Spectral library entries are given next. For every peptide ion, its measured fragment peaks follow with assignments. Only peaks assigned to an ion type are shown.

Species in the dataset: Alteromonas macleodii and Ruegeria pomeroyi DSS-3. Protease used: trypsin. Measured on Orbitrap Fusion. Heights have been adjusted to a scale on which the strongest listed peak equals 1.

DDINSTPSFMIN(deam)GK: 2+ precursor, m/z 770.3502
167.081[0.04] "int(PS-H2O)"
184.071[0.05] "int(NS-H2O)"
185.091[0.10] "int(PS)"
186.124[0.05] "y2-H2O"
201.123[0.14] "int(DI-CO)"
202.082[0.15] "int(NS)"
203.066[0.18] "a2"
204.134[0.45] "y2"
228.133[0.28] "int(IN)"
229.117[0.07] "int(DI)"
231.061[0.44] "b2"
301.151[0.10] "y3-H2O"
314.150[0.19] "int(PSF-H2O)"
316.149[0.12] "a3"
319.160[1.00] "y3"
326.134[0.05] "b3-H2O"
332.159[0.25] "int(PSF)"
344.144[0.28] "b3"
414.233[0.09] "y4-H2O"
432.245[0.43] "y4"
458.187[0.09] "b4"
463.199[0.34] "int(PSFM)"
527.206[0.08] "b5-H2O"
563.287[0.23] "y5"
691.307[0.27] "int(PSFMIN(deam))"
710.351[0.11] "y6"
797.385[0.10] "y7"
876.433[0.14] "y8-H2O"
894.437[0.96] "y8"
995.481[0.21] "y9"
1082.522[0.19] "y10"
1179.542[0.05] "y11-NH3"
1196.559[0.20] "y11"
ID confidence: confident, 99%